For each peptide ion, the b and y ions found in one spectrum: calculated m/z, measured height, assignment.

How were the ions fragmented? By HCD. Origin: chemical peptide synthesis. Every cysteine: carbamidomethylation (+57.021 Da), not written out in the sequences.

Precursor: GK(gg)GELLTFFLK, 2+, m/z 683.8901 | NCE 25
147.113 / 6 <y1>
260.197 / 7 <y2>
300.167 / 36 <b2>
357.188 / 5 <b3>
407.265 / 9 <y3>
486.231 / 8 <b4>
554.334 / 8 <y4>
599.315 / 10 <b5>
655.381 / 38 <y5>
712.399 / 10 <b6>
768.465 / 13 <y6>
813.446 / 5 <b7>
881.549 / 17 <y7>
960.515 / 5 <b8>
1010.592 / 10 <y8>
1067.614 / 100 <y9>
1107.583 / 6 <b9>
1220.667 / 7 <b10>

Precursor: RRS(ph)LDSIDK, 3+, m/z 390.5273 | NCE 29
147.113 / 74 <y1>
157.108 / 18 <b2++>
188.116 / 3 <y3++>
240.608 / 40 <b3++>
262.140 / 49 <y2>
313.210 / 5 <b2>
354.663 / 100 <b5++>
375.224 / 7 <y3>
398.179 / 58 <b6++>
462.256 / 28 <y4>
512.235 / 79 <b8++>
577.283 / 15 <y5>
690.367 / 11 <y6>

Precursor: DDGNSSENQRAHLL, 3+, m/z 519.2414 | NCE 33
132.102 / 29 <y1>
231.061 / 100 <b2>
245.186 / 24 <y2>
288.083 / 19 <b3>
369.224 / 3 <y6++>
382.245 / 12 <y3>
402.126 / 5 <b4>
426.246 / 16 <y7++>
453.282 / 5 <y4>
490.767 / 31 <y8++>
534.283 / 53 <y9++>
577.799 / 82 <y10++>
609.383 / 9 <y5>
634.821 / 26 <y11++>
663.331 / 87 <y12++>
720.845 / 10 <y13++>
737.442 / 6 <y6>
851.485 / 12 <y7>
980.527 / 7 <y8>
1067.559 / 7 <y9>
1154.591 / 4 <y10>

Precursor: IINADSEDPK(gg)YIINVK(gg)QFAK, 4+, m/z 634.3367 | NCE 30
147.113 / 19 <y1>
183.113 / 4 <y3++>
218.150 / 11 <y2>
227.175 / 45 <b2>
341.218 / 16 <b3>
365.218 / 16 <y3>
368.211 / 4 <y5++>
412.255 / 5 <b4>
417.745 / 14 <y6++>
474.767 / 13 <y7++>
493.277 / 25 <y4>
527.282 / 9 <b5>
531.309 / 12 <y8++>
559.654 / 11 <y12+++>
587.851 / 4 <y9++>
614.314 / 4 <b6>
669.382 / 3 <y10++>
680.823 / 5 <b11++>
708.364 / 3 <y16+++>
732.043 / 4 <y17+++>
735.415 / 68 <y5>
743.357 / 3 <b7>
770.057 / 5 <y18+++>
790.451 / 4 <y11++>
834.483 / 26 <y6>
838.978 / 100 <y12++>
858.384 / 10 <b8>
896.491 / 17 <y13++>
948.526 / 71 <y7>
961.013 / 6 <y14++>
1004.529 / 18 <y15++>
1061.610 / 38 <y8>
1062.042 / 22 <y16++>
1097.561 / 10 <y17++>
1154.582 / 4 <y18++>
1174.694 / 13 <y9>
1337.758 / 7 <y10>
1360.638 / 3 <b11>
1676.948 / 2 <y12>

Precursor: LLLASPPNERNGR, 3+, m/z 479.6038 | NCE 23
227.175 / 19 <b2>
340.259 / 4 <b3>
411.297 / 1 <b4>
470.241 / 10 <y8++>
513.757 / 23 <y9++>
549.276 / 39 <y10++>
605.818 / 100 <y11++>
662.360 / 7 <y12++>

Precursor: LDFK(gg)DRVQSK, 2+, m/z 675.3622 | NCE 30
147.113 / 13 <y1>
229.118 / 12 <b2>
234.145 / 32 <y2>
362.203 / 8 <y3>
461.272 / 4 <y4>
487.773 / 13 <y7++>
558.793 / 6 <b8++>
561.307 / 100 <y8++>
602.309 / 6 <b9++>
617.373 / 21 <y5>
618.325 / 23 <b4>
618.820 / 37 <y9++>
732.400 / 21 <y6>
889.453 / 9 <b6>
974.538 / 21 <y7>
988.521 / 10 <b7>
1116.580 / 31 <b8>
1121.606 / 9 <y8>
1203.612 / 6 <b9>
1236.633 / 6 <y9>

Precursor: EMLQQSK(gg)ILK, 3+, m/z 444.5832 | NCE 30
147.113 / 100 <y1>
187.144 / 2 <y3++>
260.197 / 64 <y2>
261.090 / 17 <b2>
308.213 / 4 <y4++>
351.729 / 12 <y5++>
373.281 / 44 <y3>
374.174 / 5 <b3>
415.758 / 5 <y6++>
502.233 / 4 <b4>
536.330 / 16 <y8++>
615.419 / 26 <y4>
630.292 / 2 <b5>
702.451 / 52 <y5>
830.509 / 47 <y6>
958.568 / 6 <y7>

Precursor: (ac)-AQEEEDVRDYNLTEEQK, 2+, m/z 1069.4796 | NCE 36
147.113 / 61 <y1>
242.114 / 100 <b2>
275.171 / 44 <y2>
371.156 / 48 <b3>
404.214 / 36 <y3>
500.199 / 31 <b4>
533.257 / 27 <y4>
634.304 / 33 <y5>
697.849 / 20 <y11++>
999.438 / 18 <b8>
1114.465 / 56 <b9>
1277.528 / 27 <b10>
1391.571 / 58 <b11>
1394.691 / 17 <y11>

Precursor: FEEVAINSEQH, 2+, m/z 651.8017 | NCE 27
156.077 / 12 <y1>
277.118 / 100 <b2>
284.135 / 11 <y2>
364.172 / 1 <y6++>
399.691 / 2 <y7++>
406.161 / 83 <b3>
413.178 / 7 <y3>
449.225 / 1 <y8++>
500.210 / 19 <y4>
505.229 / 19 <b4>
513.746 / 2 <y9++>
576.266 / 16 <b5>
578.267 / 1 <y10++>
614.253 / 58 <y5>
689.350 / 5 <b6>
727.337 / 52 <y6>
798.374 / 94 <y7>
897.442 / 36 <y8>
1026.485 / 41 <y9>
1155.528 / 4 <y10>

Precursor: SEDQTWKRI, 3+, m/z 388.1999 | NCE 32
132.102 / 11 <y1>
217.082 / 21 <b2>
288.203 / 33 <y2>
301.692 / 6 <y4++>
352.216 / 14 <y5++>
416.245 / 6 <y6++>
416.298 / 65 <y3>
473.759 / 33 <y7++>
538.280 / 12 <y8++>
602.377 / 75 <y4>
703.425 / 100 <y5>
831.484 / 8 <y6>

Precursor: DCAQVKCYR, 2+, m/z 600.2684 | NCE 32
175.119 / 13 <y1>
276.065 / 60 <b2>
313.658 / 2 <y4++>
338.182 / 13 <y2>
347.102 / 28 <b3>
363.192 / 3 <y5++>
427.221 / 7 <y6++>
462.740 / 36 <y7++>
475.161 / 26 <b4>
498.213 / 46 <y3>
542.755 / 62 <y8++>
574.229 / 9 <b5>
626.308 / 100 <y4>
725.376 / 87 <y5>
853.435 / 64 <y6>
862.355 / 2 <b7>
924.472 / 68 <y7>
1025.418 / 1 <b8>

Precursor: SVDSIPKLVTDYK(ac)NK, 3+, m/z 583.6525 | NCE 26
147.113 / 2 <y1>
187.108 / 17 <b2>
261.156 / 2 <y2>
302.135 / 3 <b3>
389.167 / 2 <b4>
405.703 / 1 <y6++>
431.261 / 2 <y3>
575.827 / 1 <y9++>
578.316 / 1 <b11++>
594.325 / 6 <y4>
624.353 / 51 <y10++>
680.895 / 4 <y11++>
709.352 / 5 <y5>
724.411 / 13 <y12++>
781.925 / 100 <y13++>
810.399 / 11 <y6>
840.483 / 3 <b8>
909.468 / 5 <y7>
939.551 / 1 <b9>
1022.552 / 5 <y8>
1150.647 / 1 <y9>
1247.699 / 5 <y10>

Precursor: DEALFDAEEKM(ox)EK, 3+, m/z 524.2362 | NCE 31
147.113 / 15 <y1>
245.077 / 79 <b2>
276.155 / 3 <y2>
316.114 / 29 <b3>
405.189 / 3 <y6++>
423.191 / 7 <y3>
429.198 / 2 <b4>
440.708 / 21 <y7++>
498.221 / 31 <y8++>
551.286 / 7 <y4>
571.755 / 100 <y9++>
628.297 / 51 <y10++>
663.816 / 85 <y11++>
680.328 / 10 <y5>
809.371 / 11 <y6>
880.408 / 14 <y7>
995.435 / 18 <y8>
1142.503 / 11 <y9>